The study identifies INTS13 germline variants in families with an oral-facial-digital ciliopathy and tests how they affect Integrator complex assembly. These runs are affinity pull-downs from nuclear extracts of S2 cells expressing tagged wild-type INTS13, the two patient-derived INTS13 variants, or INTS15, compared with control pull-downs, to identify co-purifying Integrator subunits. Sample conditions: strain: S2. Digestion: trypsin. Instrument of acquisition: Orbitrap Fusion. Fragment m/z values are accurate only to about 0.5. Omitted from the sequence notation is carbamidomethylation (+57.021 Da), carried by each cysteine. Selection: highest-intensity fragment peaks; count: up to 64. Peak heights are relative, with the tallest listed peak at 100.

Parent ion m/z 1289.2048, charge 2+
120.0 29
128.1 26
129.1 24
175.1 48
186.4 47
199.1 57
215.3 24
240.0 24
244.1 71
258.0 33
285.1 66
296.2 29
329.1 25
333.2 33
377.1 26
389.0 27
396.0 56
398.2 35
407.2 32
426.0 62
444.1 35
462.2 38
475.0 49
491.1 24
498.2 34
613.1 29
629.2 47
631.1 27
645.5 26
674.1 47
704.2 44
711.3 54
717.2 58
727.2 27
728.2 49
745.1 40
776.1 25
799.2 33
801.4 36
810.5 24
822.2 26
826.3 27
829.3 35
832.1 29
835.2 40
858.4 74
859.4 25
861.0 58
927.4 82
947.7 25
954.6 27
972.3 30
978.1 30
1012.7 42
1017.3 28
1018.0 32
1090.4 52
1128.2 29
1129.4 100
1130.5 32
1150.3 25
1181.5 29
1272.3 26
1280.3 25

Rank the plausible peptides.
NAVLFEAINLIIHSDSEPNLLVR, probability 99%

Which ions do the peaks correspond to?
175.1 [y1+], 711.3 [y6+], 927.4 [y8+], 1129.4 [y10+], 1017.3 [y18++], 1090.4 [y19++], 285.1 [b3+], 398.2 [b4+], 674.1 [b6+], 745.1 [b7+], 858.4 [b8+], 972.3 [b9+], 727.2 [b7-H2O+], 728.2 [b7-NH3+], 954.6 [b9-H2O+], 1181.5 [b11-NH3+], 1280.3 [precursor-H2O++], 120.0 [F immonium], 859.4 [b8+ M+1], 1130.5 [y10+ M+1]

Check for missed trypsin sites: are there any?
Missed sites: 0.

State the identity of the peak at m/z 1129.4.
m/z 1129.4 corresponds to y10+, i.e. the last 10 residues (SDSEPNLLVR), charge 1+.